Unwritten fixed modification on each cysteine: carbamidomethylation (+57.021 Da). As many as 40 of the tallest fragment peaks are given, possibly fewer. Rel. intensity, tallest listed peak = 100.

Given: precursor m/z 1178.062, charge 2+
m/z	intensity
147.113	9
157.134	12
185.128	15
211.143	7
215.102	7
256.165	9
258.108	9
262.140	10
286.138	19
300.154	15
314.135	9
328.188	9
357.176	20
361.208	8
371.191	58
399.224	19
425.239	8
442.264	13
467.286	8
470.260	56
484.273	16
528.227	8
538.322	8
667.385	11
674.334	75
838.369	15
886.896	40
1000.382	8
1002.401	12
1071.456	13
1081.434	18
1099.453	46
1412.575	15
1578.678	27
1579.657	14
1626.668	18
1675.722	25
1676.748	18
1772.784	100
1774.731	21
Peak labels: 147.113 is y1, 157.134 is a2, 185.128 is b2, 211.143 is int LP, 215.102 is int VD, 262.140 is y2, 286.138 is int VDA, 300.154 is int DAL, 314.135 is int PTD, 328.188 is int IVD, 361.208 is y3, 399.224 is b4, 442.264 is a5, 470.260 is b5, 528.227 is int PTDVD, 674.334 is y6, 838.369 is y15 2+, 886.896 is y16 2+, 1578.678 is y14, 1675.722 is y15, 1772.784 is y16
Plausible peptides:
* AIVDALPPPCESACTVPTDVDK 90%
Mods: only the fixed ones
Chemical formula: C100H163N25O36S2
Monoisotopic mass: 2354.1134 Da
Share of listed intensity explained: 60%
Bond coverage: 10 of 21
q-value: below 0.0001
Source protein: Inorganic pyrophosphatase (PPA1, Q15181)
Position in protein: 261-282
Taxon: Homo sapiens
Precursor neutral mass: 2354.109 Da
Stretches of unproven order: A1-I2, V3-D4, P9-V16, P17-D19

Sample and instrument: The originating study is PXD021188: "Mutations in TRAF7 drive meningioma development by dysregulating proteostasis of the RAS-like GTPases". The sample under study is from Homo sapiens. Recorded for this sample: material: primary meningeal cells; extract: tryptic digest, total proteome. The peptides result from digestion with trypsin. The mass spectrometer used for acquisition was Q Exactive HF.